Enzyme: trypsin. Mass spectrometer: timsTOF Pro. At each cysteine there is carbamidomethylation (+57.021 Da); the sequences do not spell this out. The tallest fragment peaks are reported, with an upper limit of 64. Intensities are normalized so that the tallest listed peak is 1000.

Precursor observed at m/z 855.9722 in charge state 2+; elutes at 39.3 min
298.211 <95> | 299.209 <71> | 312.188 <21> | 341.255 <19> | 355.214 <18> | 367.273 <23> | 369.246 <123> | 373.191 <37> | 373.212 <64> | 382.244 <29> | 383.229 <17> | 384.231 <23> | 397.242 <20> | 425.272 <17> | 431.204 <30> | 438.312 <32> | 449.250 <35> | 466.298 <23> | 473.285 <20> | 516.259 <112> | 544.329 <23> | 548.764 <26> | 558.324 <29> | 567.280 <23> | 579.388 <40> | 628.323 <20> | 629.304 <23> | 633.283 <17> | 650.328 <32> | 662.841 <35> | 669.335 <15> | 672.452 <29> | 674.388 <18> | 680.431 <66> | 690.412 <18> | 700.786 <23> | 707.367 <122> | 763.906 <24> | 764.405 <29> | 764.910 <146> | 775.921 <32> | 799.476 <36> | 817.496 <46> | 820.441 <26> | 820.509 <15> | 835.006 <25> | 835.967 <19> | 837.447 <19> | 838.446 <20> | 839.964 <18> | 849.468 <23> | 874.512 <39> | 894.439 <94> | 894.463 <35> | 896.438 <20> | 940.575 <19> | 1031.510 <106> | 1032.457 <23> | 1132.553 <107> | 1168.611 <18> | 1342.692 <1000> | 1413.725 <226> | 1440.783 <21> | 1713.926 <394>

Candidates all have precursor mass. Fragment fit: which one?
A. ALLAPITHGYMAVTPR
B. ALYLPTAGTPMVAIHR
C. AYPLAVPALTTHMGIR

A

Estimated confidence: almost certain
Ions assigned: b3 = 298.21, a4 = 341.26, y3-H2O = 355.21, b4 = 369.25, internal APIT = 383.23, internal PITH = 449.25, b5 = 466.30, y9++ = 516.26, b6 = 579.39, y12-H2O++ = 662.84, internal PITHGY = 669.34, b7 = 680.43, y13++ = 707.37, y14++ = 763.91, y14++ isotope = 764.41, b8-H2O = 799.48, b8 = 817.50, y15++ = 820.44, b9 = 874.51, y8 = 894.44, y9 = 1031.51, y10 = 1132.55, b11 = 1168.61, y12 = 1342.69, y13 = 1413.73